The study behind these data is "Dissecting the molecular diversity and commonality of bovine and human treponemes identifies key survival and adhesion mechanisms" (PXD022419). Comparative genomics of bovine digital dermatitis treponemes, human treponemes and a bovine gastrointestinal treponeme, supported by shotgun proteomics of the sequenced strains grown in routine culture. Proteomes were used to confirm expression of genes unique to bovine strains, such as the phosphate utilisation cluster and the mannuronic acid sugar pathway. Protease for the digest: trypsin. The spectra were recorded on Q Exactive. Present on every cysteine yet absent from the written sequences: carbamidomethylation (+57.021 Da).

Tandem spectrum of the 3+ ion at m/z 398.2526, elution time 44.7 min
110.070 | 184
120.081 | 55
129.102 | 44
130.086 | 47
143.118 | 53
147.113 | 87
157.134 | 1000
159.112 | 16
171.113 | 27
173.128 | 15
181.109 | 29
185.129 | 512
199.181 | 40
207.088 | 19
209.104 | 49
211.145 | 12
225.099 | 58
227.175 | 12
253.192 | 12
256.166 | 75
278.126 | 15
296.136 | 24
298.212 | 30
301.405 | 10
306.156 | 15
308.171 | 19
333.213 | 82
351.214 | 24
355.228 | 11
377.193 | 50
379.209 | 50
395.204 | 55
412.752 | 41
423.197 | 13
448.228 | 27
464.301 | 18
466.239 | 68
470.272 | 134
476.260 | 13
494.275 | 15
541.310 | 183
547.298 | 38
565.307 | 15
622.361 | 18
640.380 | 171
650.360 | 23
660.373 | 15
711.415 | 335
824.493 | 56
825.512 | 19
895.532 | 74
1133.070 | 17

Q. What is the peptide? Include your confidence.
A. ALIALAVAHSVK
Confidence: 0.99
Competing matches: none found

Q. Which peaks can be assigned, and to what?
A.
147.113,y1+
333.213,y3+
470.272,y4+
541.310,y5+
640.380,y6+
711.415,y7+
824.493,y8+
412.752,y8++
895.532,y9+
185.129,b2+
298.212,b3+
129.102,y1-H2O+
130.086,y1-NH3+
622.361,y6-H2O+
157.134,a2+
143.118,internal AV-CO
171.113,internal AV
181.109,internal AH-CO
199.181,internal LI-CO
207.088,internal HS-H2O
209.104,internal AH
225.099,internal HS
227.175,internal LI
256.166,internal ALA
278.126,internal AHS-H2O
296.136,internal AHS
308.171,internal VAH
379.209,internal AVAH
395.204,internal VAHS
110.070,immonium H

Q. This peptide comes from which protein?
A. 4-carboxymuconolactone decarboxylase (pcaC_2, S6A8Q6, Treponema pedis), residues 48 to 59.